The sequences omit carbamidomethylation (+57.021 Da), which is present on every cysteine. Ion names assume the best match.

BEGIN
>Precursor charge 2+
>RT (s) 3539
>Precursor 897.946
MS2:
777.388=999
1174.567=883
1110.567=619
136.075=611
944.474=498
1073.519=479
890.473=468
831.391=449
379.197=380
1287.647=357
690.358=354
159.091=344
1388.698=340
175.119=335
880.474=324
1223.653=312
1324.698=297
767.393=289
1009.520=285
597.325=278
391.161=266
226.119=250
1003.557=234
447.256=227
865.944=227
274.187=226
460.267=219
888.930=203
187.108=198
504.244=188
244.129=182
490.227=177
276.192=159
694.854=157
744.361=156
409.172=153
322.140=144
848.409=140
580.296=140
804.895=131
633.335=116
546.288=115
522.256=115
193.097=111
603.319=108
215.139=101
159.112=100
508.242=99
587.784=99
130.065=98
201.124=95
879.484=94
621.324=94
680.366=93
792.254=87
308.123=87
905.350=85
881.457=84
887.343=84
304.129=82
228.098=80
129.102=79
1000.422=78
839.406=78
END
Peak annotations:
136.08 → Y immonium
159.09 → W immonium
159.11 → a2
175.12 → y1
187.11 → b2
201.12 → int LS
215.14 → int TL
226.12 → b3-H2O
244.13 → b3
274.19 → y2
304.13 → int GYT-H2O
308.12 → int SGY
322.14 → int GYT
409.17 → int SGYT
460.27 → y3
490.23 → b5-H2O
508.24 → b5
580.30 → y4-NH3
587.78 → y9++
597.33 → y4
603.32 → b6-H2O
621.32 → b6
680.37 → y5-CH4SO
694.85 → y11++
744.36 → y5
767.39 → y6-CH4SO
804.90 → y13++
831.39 → y6
839.41 → y14-H2O++
848.41 → y14++
865.94 → prec-CH4SO++
880.47 → y7-CH4SO
944.47 → y7
1009.52 → y8-CH4SO
1073.52 → y8
1110.57 → y9-CH4SO
1174.57 → y9
1223.65 → y10-CH4SO
1287.65 → y10
1324.70 → y11-CH4SO
1388.70 → y11
Likeliest peptide: VSGYTLTELSM[Oxidation]HWVR [99%]
Calculated monoisotopic mass: 1793.8771 Da | Explained intensity: 69% | Taxon: Homo sapiens | Neutral mass: 1793.877 Da | Stretches of unproven order: none

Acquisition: Derived from Homo sapiens. Enzymatic digestion was performed using trypsin. Fragmented using HCD.